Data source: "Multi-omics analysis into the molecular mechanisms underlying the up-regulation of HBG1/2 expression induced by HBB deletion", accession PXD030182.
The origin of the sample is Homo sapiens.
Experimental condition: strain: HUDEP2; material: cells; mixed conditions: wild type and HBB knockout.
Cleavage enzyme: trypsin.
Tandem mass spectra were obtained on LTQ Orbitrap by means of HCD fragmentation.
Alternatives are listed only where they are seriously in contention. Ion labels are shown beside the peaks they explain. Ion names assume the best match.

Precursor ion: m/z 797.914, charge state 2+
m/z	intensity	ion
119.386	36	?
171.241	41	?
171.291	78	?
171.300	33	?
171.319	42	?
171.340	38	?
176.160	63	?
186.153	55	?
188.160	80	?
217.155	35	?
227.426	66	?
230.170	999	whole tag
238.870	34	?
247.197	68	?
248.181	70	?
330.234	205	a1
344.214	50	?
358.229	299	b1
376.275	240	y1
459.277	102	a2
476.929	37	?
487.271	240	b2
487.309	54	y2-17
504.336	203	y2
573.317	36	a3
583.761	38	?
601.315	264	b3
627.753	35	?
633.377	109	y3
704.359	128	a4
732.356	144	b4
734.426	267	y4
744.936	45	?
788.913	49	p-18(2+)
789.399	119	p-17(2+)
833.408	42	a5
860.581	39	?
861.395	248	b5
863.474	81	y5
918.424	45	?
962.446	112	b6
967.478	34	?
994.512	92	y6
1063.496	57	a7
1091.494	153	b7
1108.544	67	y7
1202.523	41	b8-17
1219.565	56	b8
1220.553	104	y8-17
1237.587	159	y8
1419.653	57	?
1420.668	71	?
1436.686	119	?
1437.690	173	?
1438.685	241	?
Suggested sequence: [+229.1629]-QENMETEQK[+229.1629] (0.99)
Molecular formula: C60[13C]8H113N15[15N]2O24S
Monoisotopic mass: 1593.8074 Da
Matched intensity: 73%
Protein: Kinesin heavy chain isoform 5A (KIF5A, Q12840)
Organism: Homo sapiens
Measured neutral mass: 1593.813 Da
Residues whose order the peaks leave open: none